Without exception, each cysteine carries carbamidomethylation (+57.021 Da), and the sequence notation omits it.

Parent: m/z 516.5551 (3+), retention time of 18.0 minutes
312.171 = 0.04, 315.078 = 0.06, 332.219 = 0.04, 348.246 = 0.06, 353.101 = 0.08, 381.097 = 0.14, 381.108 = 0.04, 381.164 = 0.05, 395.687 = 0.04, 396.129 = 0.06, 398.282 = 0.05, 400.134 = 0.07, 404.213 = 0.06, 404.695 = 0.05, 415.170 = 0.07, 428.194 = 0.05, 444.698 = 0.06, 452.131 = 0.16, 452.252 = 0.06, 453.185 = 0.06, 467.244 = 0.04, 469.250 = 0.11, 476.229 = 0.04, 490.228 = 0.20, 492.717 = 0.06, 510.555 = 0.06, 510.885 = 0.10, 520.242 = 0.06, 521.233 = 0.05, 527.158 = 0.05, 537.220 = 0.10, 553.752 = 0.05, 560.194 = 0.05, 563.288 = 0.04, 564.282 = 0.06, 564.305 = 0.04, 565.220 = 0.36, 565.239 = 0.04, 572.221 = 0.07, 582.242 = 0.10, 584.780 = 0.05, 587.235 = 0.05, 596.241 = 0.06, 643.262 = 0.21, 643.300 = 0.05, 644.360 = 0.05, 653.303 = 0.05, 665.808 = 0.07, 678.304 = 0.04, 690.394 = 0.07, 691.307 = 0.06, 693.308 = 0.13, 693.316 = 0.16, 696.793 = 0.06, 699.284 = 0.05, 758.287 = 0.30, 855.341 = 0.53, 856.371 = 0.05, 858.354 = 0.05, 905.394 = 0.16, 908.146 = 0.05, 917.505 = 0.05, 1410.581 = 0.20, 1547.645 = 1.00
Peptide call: HY(ph)ALKPDAY(ph)PGR
Confidence: confident
PTMs: phosphorylation on Y2 and phosphorylation on Y9 | Chemical formula: C64H96N18O23P2 | Mass error: +4.1 ppm | Explained intensity: 59% | Bonds covered: 8 of 11 | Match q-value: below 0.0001 | Taxon: Homo sapiens | Precursor neutral mass: 1546.643 Da | Order taken from the database: Y9-R12
Ion assignments: 572.221 [y4], 643.262 [y5], 758.287 [y6], 855.341 [y7], 1410.581 [y11], 381.097 [b2], 452.131 [b3], 565.220 [b4], 693.316 [b5], 395.687 [b6(2+)], 905.394 [b7], 312.171 [y3-NH3], 696.793 [y11-H2O(2+)], 353.101 [a2], 537.220 [a4], 510.555 [precursor-H2O(3+)], 510.885 [precursor-NH3(3+)], 1547.645 [precursor], 527.158 [internal-PDAY(ph)]

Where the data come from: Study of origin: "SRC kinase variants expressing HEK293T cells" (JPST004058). The sample was prepared from Homo sapiens. Experimental condition: strain: HEK293T; material: cell lysate; extract: TiO2 phosphopeptide enrichment. Enzyme: trypsin.